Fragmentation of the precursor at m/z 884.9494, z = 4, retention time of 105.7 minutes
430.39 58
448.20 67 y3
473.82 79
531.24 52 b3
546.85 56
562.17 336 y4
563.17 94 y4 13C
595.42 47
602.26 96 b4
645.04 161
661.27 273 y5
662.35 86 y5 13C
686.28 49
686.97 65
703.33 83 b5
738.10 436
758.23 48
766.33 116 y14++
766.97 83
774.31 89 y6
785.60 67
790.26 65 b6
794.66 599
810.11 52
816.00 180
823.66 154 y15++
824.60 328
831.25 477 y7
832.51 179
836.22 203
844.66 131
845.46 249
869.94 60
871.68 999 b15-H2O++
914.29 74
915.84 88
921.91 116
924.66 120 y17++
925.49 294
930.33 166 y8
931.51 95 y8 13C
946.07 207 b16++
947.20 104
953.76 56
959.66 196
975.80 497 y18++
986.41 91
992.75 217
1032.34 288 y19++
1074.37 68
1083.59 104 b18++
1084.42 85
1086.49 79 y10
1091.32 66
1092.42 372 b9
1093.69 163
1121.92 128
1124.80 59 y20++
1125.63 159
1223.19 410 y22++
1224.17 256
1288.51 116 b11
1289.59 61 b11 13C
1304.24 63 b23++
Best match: [TMT6plex]-STLATSSSQPVWLTAMDC[Carbamidomethyl]PTSGVVGLVNC[Carbamidomethyl]LR
Estimated confidence: very high
PTMs: a TMT 6/10/11-plex tag on the N-terminus, carbamidomethylation on C18 and carbamidomethylation on C29; Precursor error: +0.3 ppm; Explained intensity: 52%; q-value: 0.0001; Taxon: Mus musculus

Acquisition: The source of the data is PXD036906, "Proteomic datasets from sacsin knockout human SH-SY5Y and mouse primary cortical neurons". Species of origin: Mus musculus. Protein cleavage by trypsin. Dissociation method: CID. Fragment masses are of low resolution, good to about 0.5 m/z.